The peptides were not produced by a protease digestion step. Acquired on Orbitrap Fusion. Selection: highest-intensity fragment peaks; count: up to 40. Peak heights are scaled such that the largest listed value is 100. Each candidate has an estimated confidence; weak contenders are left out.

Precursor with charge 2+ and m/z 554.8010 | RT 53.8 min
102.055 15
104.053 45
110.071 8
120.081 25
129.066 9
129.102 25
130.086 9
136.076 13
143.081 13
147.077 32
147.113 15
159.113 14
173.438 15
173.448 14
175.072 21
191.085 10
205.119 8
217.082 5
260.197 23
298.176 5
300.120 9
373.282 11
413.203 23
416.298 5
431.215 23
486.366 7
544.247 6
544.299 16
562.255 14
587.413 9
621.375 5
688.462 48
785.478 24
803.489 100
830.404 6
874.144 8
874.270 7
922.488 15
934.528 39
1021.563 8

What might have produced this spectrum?
- SSMDTTLILK (high, 99%)

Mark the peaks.
104.053	immonium M
129.102	y1-18
130.086	y1-17
147.077	a2
147.113	y1
175.072	b2
217.082	DT internal
260.197	y2
373.282	y3
431.215	DTTL internal
486.366	y4
587.413	y5
688.462	y6
785.478	y7-18
803.489	y7
934.528	y8
1021.563	y9

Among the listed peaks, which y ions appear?
y1, y2, y3, y4, y5, y6, y7, y8 and y9.